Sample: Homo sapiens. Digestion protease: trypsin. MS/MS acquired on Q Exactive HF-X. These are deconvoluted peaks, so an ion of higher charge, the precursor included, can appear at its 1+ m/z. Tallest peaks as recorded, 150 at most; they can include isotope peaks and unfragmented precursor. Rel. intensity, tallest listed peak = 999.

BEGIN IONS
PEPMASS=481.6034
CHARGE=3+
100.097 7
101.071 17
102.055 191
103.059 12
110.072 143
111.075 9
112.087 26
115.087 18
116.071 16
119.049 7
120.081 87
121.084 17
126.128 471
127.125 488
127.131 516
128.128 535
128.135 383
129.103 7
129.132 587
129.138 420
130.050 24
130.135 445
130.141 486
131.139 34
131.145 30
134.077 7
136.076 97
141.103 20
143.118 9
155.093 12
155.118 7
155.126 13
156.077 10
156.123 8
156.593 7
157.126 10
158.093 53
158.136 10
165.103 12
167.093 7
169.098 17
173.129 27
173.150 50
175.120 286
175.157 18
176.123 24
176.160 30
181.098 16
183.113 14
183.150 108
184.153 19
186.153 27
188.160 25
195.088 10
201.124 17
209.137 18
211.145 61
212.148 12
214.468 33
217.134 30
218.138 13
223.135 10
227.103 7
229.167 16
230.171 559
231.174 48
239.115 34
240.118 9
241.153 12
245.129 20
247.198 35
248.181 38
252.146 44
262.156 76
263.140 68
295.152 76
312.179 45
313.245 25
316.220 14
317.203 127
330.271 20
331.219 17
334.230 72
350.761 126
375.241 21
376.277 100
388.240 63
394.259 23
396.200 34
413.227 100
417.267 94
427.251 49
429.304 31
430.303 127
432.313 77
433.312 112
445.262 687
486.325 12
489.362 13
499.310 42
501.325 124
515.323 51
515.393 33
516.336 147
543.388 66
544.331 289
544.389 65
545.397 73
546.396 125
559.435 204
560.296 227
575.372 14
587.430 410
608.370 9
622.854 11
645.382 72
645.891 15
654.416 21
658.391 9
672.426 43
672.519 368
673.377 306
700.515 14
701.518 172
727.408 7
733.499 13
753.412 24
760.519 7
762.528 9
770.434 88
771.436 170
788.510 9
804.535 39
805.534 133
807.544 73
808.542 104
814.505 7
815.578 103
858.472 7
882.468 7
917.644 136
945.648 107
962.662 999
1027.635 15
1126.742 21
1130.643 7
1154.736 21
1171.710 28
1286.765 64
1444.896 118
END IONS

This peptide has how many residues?
The peptide has 10 residues.

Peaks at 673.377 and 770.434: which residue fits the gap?
The gap is 97.057, which matches proline (P), residue mass 97.053.

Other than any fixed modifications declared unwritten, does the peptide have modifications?
Yep: a TMT 6/10/11-plex tag on the N-terminus.

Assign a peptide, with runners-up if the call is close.
[TMT6plex]-SQVEPLFTHR
Estimated confidence: confident, 99%

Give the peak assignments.
- 101.071: imm(Q)
- 102.055: imm(E)
- 103.059: imm(E) M+1
- 110.072: imm(H)
- 111.075: imm(H) M+1
- 112.087: imm(R-17)
- 120.081: imm(F)
- 121.084: imm(F) M+1
- 126.128: reporter ion
- 127.125: reporter ion
- 127.131: reporter ion
- 128.128: reporter ion
- 128.135: reporter ion
- 129.132: reporter ion
- 129.138: reporter ion
- 130.135: reporter ion
- 130.141: reporter ion
- 131.139: reporter ion
- 131.145: reporter ion
- 156.593: y2^2+
- 158.093: y1-17
- 175.120: y1
- 176.123: y1 M+1
- 230.171: cleaved tag
- 231.174: cleaved tag M+1
- 295.152: y2-17
- 312.179: y2
- 317.203: b1
- 396.200: y3-17
- 413.227: y3
- 417.267: a2
- 427.251: b2-18
- 445.262: b2
- 516.336: a3
- 544.331: b3
- 560.296: y4
- 645.382: a4
- 673.377: b4
- 770.434: b5

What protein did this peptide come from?
Integrator complex assembly factor WDR73 (WDR73, Q6P4I2), residues 319 to 328.

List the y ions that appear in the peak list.
y1, y2, y3 and y4.

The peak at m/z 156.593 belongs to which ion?
You are looking at y2^2+ at m/z 156.593, which corresponds to the last 2 residues (HR), charge 2+.